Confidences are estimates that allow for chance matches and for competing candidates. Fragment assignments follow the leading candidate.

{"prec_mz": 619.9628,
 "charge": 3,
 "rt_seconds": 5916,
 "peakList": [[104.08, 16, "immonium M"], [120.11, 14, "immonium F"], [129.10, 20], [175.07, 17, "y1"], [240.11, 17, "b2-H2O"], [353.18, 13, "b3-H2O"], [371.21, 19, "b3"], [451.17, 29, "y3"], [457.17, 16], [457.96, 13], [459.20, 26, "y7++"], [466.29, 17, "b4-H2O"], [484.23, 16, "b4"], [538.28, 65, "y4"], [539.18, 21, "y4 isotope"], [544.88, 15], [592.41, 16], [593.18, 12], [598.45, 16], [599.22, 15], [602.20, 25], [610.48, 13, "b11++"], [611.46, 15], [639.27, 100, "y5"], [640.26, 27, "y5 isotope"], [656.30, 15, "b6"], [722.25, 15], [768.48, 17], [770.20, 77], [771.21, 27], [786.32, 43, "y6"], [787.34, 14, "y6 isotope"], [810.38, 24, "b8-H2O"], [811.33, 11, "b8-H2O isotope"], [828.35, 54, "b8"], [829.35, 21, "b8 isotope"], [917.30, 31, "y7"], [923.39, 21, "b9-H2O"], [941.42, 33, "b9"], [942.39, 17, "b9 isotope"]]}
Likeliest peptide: EKLLGDGDLMM[Oxidation]TSFER (50%); alternatively EKLLGDGDLM[Oxidation]MTSFER (45%)
Positional isomers that this scan does not fully resolve.
Protein's organism: Mus musculus | Observed mass: 1856.867 Da

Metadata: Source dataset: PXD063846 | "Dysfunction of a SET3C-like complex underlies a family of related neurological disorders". Taxon: Mus musculus. Experimental condition: material: cells; treatment: bait: wild-type EGFP-ANKRD11. Cleavage enzyme: trypsin. Spectra were acquired by HCD fragmentation. Fragment m/z values are accurate only to about 0.5.